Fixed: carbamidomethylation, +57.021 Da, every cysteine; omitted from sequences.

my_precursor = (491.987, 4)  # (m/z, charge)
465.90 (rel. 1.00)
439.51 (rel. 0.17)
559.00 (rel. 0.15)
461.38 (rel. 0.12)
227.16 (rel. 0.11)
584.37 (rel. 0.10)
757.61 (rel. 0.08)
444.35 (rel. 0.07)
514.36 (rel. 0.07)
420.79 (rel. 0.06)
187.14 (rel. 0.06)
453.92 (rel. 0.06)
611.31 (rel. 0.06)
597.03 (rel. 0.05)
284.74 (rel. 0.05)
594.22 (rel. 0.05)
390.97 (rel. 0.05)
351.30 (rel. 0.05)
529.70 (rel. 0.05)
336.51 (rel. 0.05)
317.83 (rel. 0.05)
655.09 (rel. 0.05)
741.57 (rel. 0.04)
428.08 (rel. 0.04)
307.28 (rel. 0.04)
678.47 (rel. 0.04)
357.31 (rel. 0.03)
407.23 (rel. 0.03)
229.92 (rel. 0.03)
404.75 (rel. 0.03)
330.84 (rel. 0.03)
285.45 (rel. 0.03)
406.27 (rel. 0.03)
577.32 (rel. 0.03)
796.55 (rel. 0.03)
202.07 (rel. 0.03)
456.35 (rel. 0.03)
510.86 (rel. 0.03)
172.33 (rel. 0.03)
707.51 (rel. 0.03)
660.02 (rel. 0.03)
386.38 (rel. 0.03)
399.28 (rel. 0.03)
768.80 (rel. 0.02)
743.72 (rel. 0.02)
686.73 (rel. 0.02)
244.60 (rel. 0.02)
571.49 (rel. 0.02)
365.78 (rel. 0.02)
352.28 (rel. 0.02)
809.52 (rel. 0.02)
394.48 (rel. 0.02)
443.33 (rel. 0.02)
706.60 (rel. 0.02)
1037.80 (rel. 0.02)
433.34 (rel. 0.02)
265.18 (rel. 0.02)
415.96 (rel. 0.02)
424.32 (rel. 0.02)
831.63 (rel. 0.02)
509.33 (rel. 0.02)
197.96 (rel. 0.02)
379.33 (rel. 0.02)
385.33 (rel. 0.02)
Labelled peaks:
ion	m/z
y(3)+ +SHR	399.28
y(4)+ +D	514.36
y(7)++ +RLF	465.90
y(12)+++	461.38
b(5)+	584.37
b(8)+ +APG	809.52
y(6)-NH3+	757.61
Best match: [Acetyl]-MEPSPAPGPERLFDSHR [0.50]; or PENSGCRPRSHGDGGPRK picked at isotope +1 [0.05]
Observed mass: 1963.919 Da

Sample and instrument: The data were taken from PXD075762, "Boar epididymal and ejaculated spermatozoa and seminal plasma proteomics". Sample species: Sus scrofa domesticus. Recorded for this sample: strain: Pietrain; material: epididymal spermatozoa; health: mature fertile; fraction: gel band 19; extract: SDS extraction, SDS-PAGE in-gel tryptic digest. Proteins were cut into peptides with trypsin. Which instrument and fragmentation? LTQ Orbitrap Velos and CID. The fragment scans are low resolution (about ±0.5 m/z).